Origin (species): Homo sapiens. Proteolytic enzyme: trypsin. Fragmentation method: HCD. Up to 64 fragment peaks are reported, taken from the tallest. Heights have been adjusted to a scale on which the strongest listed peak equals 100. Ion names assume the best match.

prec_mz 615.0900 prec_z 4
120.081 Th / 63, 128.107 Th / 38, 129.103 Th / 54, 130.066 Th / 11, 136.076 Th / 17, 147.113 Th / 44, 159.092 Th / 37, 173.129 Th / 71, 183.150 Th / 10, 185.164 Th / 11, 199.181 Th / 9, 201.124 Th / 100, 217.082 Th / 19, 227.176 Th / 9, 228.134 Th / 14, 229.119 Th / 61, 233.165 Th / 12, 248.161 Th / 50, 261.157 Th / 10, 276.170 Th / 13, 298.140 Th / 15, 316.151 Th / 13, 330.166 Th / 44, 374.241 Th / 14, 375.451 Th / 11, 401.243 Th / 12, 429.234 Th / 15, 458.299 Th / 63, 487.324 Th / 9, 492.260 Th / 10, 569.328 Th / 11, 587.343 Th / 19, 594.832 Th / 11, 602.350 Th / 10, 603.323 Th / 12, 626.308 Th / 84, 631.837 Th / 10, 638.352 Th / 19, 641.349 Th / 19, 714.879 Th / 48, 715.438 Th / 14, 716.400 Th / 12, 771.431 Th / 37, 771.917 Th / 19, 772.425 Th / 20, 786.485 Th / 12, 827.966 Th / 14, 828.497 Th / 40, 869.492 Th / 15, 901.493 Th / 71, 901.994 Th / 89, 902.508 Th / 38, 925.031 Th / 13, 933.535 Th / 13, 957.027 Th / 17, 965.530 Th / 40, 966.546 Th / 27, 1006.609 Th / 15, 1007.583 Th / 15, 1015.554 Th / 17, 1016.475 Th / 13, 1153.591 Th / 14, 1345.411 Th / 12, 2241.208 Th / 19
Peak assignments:
- y1, 147.113
- y2, 248.161
- y4, 458.299
- y5, 587.343
- y6, 715.438
- y9, 1153.591
- y10 2+, 641.349
- y11 2+, 714.879
- y12 2+, 771.431
- y13 2+, 827.966
- y14 2+, 901.493
- y15 2+, 965.530
- b2, 201.124
- b3, 316.151
- b4, 429.234
- y1-H2O, 129.103
- y5-H2O, 569.328
- y15-CH4SO 2+, 933.535
- y15-NH3 2+, 957.027
- b3-H2O, 298.140
- b6-H2O, 638.352
- a2, 173.129
- a4, 401.243
- int(LL-CO), 199.181
- int(TD), 217.082
- int(LL), 227.176
- int(VQ), 228.134
- int(DL), 229.119
- int(FK), 276.170
- int(TDL), 330.166
- imm(F), 120.081
- imm(Y), 136.076
- y14 2+ M+1, 901.994
Leading candidate: VTDLVQFLLFKYQM(+15.99)KEPITK
Chance of being right: 0.90
Modified residues: oxidation on M14 | Formula: C116H185N25O31S | Calculated monoisotopic mass: 2456.3389 Da | Precursor mass error: -3.3 ppm | Backbone bonds with an ion: 15 of 19 | Source protein: Melanoma-associated antigen 10 (MAGEA10, P43363) | Residues: 138-157 | Protein's organism: Homo sapiens